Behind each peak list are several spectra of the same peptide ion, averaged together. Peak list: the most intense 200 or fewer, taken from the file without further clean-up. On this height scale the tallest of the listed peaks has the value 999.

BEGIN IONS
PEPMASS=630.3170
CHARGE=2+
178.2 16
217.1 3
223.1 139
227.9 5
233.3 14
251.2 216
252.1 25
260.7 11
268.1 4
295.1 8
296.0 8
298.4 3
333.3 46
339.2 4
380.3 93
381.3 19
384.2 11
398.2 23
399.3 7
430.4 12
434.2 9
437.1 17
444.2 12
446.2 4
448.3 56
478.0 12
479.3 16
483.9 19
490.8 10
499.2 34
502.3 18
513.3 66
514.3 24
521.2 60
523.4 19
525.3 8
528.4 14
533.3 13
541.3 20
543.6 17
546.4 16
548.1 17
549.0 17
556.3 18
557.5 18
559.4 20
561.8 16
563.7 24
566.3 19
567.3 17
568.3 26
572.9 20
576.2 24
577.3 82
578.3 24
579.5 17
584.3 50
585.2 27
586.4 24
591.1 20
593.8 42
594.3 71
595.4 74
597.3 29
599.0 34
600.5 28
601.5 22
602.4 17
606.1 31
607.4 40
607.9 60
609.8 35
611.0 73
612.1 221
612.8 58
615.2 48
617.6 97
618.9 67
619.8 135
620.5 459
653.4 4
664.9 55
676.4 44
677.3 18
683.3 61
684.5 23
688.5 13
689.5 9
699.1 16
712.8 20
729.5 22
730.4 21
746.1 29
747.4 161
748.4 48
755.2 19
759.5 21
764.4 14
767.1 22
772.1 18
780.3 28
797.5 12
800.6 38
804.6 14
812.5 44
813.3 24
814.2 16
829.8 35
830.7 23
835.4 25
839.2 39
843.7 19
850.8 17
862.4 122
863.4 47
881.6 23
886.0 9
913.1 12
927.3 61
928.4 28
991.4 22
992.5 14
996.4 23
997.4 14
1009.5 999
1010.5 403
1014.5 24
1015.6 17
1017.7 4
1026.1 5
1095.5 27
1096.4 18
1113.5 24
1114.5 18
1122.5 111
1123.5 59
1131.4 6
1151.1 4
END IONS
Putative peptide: HIFDAVEDSVK (confidence 99%)
Mods: none
Explained intensity: 50%
Protein's organism: Schizosaccharomyces pombe
Peak assignments: 223.1 [a2], 251.2 [b2], 333.3 [y3], 380.3 [b3-H2O], 381.3 [b3-H2O 13C], 398.2 [b3], 399.3 [b3 13C], 448.3 [y4], 513.3 [b4], 514.3 [b4 13C], 577.3 [y5], 578.3 [y5 13C], 584.3 [b5], 676.4 [y6], 677.3 [y6 13C], 683.3 [b6], 747.4 [y7], 748.4 [y7 13C], 812.5 [b7], 862.4 [y8], 863.4 [y8 13C], 991.4 [y9-H2O], 996.4 [b9-H2O], 997.4 [b9-H2O 13C], 1009.5 [y9], 1010.5 [y9 13C], 1014.5 [b9], 1015.6 [b9 13C], 1095.5 [b10-H2O], 1096.4 [b10-H2O 13C], 1113.5 [b10], 1114.5 [b10 13C], 1122.5 [y10], 1123.5 [y10 13C]

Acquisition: The sample under study is from Schizosaccharomyces pombe. Acquired with CID fragmentation. Low-resolution MS/MS; allow 0.5 m/z on fragment masses.